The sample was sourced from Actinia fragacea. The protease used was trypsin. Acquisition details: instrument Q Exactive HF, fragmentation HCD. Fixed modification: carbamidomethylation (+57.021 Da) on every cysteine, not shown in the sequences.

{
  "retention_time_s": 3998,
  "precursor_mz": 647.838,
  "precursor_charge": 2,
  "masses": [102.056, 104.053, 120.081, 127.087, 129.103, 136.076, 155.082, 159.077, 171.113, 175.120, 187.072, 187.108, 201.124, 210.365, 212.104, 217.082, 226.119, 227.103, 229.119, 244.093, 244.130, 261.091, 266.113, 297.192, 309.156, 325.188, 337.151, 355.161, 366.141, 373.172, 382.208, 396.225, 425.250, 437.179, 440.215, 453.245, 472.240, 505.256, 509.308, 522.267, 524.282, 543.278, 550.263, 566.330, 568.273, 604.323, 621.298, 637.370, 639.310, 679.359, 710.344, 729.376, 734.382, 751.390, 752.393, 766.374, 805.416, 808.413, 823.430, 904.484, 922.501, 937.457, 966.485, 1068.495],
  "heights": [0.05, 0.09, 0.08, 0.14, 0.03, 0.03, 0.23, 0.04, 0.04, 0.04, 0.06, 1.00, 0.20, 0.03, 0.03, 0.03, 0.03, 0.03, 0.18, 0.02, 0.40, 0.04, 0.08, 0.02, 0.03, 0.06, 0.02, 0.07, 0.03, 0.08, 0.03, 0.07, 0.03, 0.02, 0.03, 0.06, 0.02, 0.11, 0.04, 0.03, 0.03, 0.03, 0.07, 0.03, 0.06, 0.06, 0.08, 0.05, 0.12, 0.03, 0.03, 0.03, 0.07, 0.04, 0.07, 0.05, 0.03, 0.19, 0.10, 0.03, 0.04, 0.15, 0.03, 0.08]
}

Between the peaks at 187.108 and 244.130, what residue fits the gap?
A difference of 57.022 is observed; it matches glycine (G), residue mass 57.021.

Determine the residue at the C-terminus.
The residue is alanine (A).

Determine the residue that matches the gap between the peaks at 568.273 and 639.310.
The spacing of 71.037 matches alanine (A), whose residue mass is 71.037.

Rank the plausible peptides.
DAGPGGLAIAVEGPA
Assignment confidence: 0.99

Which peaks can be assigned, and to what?
102.056  imm. E
127.087  internal-GP-CO
155.082  internal-GP
159.077  a2
171.113  internal-GL
187.072  b2
187.108  y2
201.124  internal-VE-CO
212.104  internal-GPG
226.119  y3-H2O
229.119  internal-VE
244.093  b3
244.130  y3
325.188  internal-PGGL
355.161  y4-H2O
373.172  y4
396.225  internal-PGGLA
437.179  b6-H2O
472.240  y5
509.308  internal-PGGLAI
543.278  y6
550.263  b7-H2O
568.273  b7
621.298  b8-H2O
639.310  b8
734.382  b9-H2O
752.393  b9
805.416  b10-H2O
823.430  b10
904.484  b11-H2O
922.501  b11